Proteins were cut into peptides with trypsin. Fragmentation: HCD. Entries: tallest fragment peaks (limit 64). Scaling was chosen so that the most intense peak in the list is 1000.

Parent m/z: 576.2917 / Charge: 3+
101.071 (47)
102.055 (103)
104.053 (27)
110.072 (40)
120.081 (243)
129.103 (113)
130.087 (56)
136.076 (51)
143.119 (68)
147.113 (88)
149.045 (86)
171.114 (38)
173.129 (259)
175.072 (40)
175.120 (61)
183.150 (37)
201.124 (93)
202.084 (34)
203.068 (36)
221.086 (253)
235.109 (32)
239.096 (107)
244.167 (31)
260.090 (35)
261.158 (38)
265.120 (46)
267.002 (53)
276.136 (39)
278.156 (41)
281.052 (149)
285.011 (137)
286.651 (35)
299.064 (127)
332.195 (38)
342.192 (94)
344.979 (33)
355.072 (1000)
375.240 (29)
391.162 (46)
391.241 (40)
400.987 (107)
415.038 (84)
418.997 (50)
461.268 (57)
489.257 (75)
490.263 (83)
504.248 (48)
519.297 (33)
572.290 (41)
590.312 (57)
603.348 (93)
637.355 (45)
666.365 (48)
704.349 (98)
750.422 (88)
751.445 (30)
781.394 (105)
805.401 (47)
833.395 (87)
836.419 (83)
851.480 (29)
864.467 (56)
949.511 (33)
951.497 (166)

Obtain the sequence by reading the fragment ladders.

The precursor ion (m/z 576.2917, charge 3+) has a neutral mass of 1725.853 Da.

The y ions, taken from the C-terminus, build up from water plus a proton (19.018):
y1 147.113: +128.095 = K
y2 278.156: +131.043 = M
y3 391.241: +113.085 = L/I
y4 519.297: +128.056 = Q
y5 666.365: +147.068 = F
y6 781.394: +115.029 = D
Spacing between the final y ion and MH+: 945.47 = an open gap

Beginning at a proton (1.007), read the b ions from the N-terminus:
b? 342.192: +341.185 = an open gap
b? 489.257: +147.065 = F
b? 590.312: +101.055 = T
b? 704.349: +114.037 = N
b? 833.395: +129.046 = E

Across the two ladders, b 833.395 to the complement of y 781.394: 113.08 = L/I

What the steps support is (341.185 Da)FTNELDFQLMK; they leave the rest open. Leu and Ile weigh the same, so both are written L.

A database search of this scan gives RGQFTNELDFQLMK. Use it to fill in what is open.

RGQ accounts for the 341.185 gap (calc. 341.181).
The whole peptide comes to 1725.851 Da, against 1725.853 measured.

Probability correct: 99%
Ion assignments:
  101.07 imm Q
  102.06 imm E
  104.05 imm M
  120.08 imm F
  129.10 y1-H2O
  130.09 y1-NH3
  147.11 y1
  278.16 y2
  286.65 b5-H2O++
  342.19 b3
  391.16 int(DFQ)
  391.24 y3
  489.26 b4
  504.25 int(LDFQ)
  519.30 y4
  572.29 b5-H2O
  590.31 b5
  666.37 y5
  704.35 b6
  781.39 y6
  805.40 a7
  833.40 b7